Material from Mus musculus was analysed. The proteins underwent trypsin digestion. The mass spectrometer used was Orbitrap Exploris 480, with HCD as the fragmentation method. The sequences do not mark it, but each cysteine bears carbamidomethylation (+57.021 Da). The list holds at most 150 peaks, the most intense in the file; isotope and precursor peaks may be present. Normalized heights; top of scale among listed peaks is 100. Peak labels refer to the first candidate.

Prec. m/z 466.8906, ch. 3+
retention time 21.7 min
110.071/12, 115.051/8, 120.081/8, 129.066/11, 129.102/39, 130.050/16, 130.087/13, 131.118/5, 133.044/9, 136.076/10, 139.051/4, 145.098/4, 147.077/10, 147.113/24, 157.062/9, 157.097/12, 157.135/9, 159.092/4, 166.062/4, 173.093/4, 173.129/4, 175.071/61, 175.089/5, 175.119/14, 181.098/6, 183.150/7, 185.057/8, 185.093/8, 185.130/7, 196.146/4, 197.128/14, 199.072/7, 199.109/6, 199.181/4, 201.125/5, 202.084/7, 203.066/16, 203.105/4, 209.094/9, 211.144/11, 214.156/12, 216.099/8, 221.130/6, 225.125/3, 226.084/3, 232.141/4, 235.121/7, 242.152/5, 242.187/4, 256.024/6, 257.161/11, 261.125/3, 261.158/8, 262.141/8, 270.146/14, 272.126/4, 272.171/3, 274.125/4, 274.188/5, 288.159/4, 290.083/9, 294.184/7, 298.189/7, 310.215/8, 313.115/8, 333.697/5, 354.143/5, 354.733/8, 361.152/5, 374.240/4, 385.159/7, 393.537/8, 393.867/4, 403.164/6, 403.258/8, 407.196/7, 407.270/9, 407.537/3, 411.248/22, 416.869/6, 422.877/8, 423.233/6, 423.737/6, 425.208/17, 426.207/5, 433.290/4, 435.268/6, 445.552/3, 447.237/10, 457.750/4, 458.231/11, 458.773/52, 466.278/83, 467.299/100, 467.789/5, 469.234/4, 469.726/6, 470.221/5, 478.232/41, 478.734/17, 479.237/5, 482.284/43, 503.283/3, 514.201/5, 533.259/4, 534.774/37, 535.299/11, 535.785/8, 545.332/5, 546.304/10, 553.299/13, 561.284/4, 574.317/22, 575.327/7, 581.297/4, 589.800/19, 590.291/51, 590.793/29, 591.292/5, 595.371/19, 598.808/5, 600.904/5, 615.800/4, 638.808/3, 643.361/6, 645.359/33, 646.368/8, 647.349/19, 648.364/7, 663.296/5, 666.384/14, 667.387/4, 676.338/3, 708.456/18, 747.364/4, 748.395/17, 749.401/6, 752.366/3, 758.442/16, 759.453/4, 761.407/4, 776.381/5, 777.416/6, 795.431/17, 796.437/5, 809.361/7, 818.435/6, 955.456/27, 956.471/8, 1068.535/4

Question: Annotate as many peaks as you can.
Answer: 147.11: y1, 262.14: y2, 425.21: y3, 553.30: y4, 666.38: y5, 333.70: y5++, 795.43: y6, 955.46: y7, 478.23: y7++, 1068.54: y8, 534.77: y8++, 598.81: y9++, 203.07: b2, 129.10: y1-H2O, 130.09: y1-NH3, 407.20: y3-H2O, 648.36: y5-H2O, 777.42: y6-H2O, 469.23: y7-H2O++, 469.73: y7-NH3++, 589.80: y9-H2O++, 590.29: y9-NH3++, 185.06: b2-H2O, 313.12: b3-H2O, 175.07: a2, 403.16: ICE internal, 133.04: immonium C(cam), 136.08: immonium Y, 478.73: y7++ iso1, 479.24: y7++ iso2, 590.79: y9-NH3++ iso1, 591.29: y9-NH3++ iso2, 667.39: y5 iso1, 796.44: y6 iso1

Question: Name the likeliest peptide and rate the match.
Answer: DSQICELKYDK 99%
Probable second peptide in the scan: SSLAAELNK, charge 2, m/z 466.76; its peaks: 261.16: y2, 374.24: y3, 503.28: y4, 574.32: y5, 645.36: y6, 758.44: y7